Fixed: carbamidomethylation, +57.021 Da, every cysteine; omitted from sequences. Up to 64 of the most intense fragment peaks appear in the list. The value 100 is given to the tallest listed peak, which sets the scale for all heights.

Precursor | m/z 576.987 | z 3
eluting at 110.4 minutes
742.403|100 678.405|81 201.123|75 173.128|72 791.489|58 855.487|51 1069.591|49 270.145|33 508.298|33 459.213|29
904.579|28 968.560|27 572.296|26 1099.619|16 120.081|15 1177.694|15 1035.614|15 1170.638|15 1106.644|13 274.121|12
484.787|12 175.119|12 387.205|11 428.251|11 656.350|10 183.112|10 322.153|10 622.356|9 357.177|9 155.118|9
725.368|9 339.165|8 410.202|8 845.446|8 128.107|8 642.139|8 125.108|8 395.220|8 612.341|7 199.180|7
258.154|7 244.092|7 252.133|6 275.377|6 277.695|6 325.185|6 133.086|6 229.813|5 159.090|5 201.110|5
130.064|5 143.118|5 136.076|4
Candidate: LSSSLAAMLIGILHM(ox)R
Confidence in the match: almost certain, 99%
Modified residues: oxidation on M15; Formula: C75H133N21O21S2; Monoisotopic mass: 1727.9426 Da; Backbone bonds with an ion: 10 of 15; Precursor neutral mass: 1727.939 Da; Stretches of unproven order: L1-S2, S3-A6, G11-I12
Annotated peaks: 173.128 [a2]; 175.119 [y1]; 183.112 [b2-H2O]; 201.123 [b2]; 258.154 [y2-CH4SO]; 270.145 [b3-H2O]; 274.121 [int(AAM)]; 322.153 [y2]; 357.177 [b4-H2O]; 387.205 [int(LAAM)]; 428.251 [y7++]; 459.213 [y3]; 484.787 [y8++]; 508.298 [y4-CH4SO]; 572.296 [y4]; 678.405 [y6-CH4SO]; 725.368 [y6-NH3]; 742.403 [y6]; 791.489 [y7-CH4SO]; 855.487 [y7]; 1035.614 [y9-CH4SO]; 1099.619 [y9]; 1106.644 [y10-CH4SO]; 1170.638 [y10]

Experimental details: Species: Homo sapiens. Sample conditions: method: label-free. Enzyme: trypsin. Fragmentation = HCD.